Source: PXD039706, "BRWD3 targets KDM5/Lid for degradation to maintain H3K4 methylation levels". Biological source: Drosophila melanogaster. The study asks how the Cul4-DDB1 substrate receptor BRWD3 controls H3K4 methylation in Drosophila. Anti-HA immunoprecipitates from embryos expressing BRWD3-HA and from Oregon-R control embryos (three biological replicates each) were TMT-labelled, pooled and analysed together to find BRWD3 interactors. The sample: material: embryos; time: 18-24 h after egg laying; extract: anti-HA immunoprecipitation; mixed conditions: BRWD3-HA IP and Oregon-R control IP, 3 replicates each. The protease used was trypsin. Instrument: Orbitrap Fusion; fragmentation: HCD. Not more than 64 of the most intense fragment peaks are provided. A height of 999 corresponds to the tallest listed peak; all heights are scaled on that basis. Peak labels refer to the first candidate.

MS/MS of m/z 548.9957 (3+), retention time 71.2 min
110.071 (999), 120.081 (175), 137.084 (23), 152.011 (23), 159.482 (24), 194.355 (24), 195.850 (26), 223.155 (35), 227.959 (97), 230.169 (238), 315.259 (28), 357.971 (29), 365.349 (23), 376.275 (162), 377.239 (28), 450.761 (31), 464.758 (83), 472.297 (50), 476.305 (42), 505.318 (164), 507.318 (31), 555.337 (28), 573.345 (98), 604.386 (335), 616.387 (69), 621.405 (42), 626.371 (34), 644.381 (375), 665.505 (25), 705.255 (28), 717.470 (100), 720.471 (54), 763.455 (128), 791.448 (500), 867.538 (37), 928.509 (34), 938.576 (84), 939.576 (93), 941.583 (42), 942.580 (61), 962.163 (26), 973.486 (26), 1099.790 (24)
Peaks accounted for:
m/z 376.28: y1
m/z 505.32: y2
m/z 604.39: y3
m/z 717.47: y4
m/z 472.30: b2
m/z 573.35: b3
m/z 644.38: b4
m/z 791.45: b5
m/z 928.51: b6
m/z 464.76: b6 2+
m/z 555.34: b3-H2O
m/z 626.37: b4-H2O
m/z 315.26: a1
m/z 616.39: a4
m/z 763.46: a5
m/z 110.07: immonium H
m/z 120.08: immonium F
m/z 230.17: cleaved tag
Interpretation: [+229.1629]-LETAFHIVEK[+229.1629] [0.99]
Chemical formula: C71[13C]8H127N15[15N]2O20 | Calculated monoisotopic mass: 1643.9652 Da | Error: +0.0 ppm | Intensity explained: 79% | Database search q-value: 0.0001 | Organism: Drosophila melanogaster | Order not shown by the fragments: L1-E2